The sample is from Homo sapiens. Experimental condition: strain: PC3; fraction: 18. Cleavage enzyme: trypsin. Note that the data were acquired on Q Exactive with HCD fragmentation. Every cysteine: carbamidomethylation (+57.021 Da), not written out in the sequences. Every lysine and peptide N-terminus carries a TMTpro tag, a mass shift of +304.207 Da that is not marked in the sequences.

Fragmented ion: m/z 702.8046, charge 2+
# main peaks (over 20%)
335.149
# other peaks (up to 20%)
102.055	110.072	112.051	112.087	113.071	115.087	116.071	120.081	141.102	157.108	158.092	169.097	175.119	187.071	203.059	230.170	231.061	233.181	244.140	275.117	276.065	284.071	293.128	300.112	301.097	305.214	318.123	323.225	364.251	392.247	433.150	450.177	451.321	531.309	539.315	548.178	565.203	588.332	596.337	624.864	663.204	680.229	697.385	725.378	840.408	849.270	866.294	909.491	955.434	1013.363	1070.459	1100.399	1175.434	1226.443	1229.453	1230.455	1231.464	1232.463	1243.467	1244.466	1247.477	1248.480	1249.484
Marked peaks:
* 175.119 = y1
* 335.149 = y2
* 450.177 = y3
* 565.203 = y4
* 680.229 = y5
* 866.294 = y7
* 1013.363 = y8
* 392.247 = b1
* 539.315 = b2
* 596.337 = b3
* 725.378 = b4
* 840.408 = b5
* 955.434 = b6
* 1070.459 = b7
* 157.108 = y1-H2O
* 158.092 = y1-NH3
* 318.123 = y2-NH3
* 433.150 = y3-NH3
* 548.178 = y4-NH3
* 663.204 = y5-NH3
* 849.270 = y7-NH3
* 364.251 = a1
* 697.385 = a4
* 187.071 = internal GE
* 231.061 = internal DD
* 276.065 = internal DC
* 102.055 = imm. E
* 112.087 = imm. R-NH3
* 120.081 = imm. F
* 305.214 = intact tag
Suggested sequence: SFGEDDDCR
Conf.: almost certain
Other possibilities: none close
Modified residues: only the fixed ones; Theoretical neutral mass: 1403.5948 Da; Intensity explained: 67%; Bonds covered: 8 of 8; Precursor neutral mass: 1403.595 Da; Peptide ends: one end was not made by the enzyme; Stretches of unproven order: none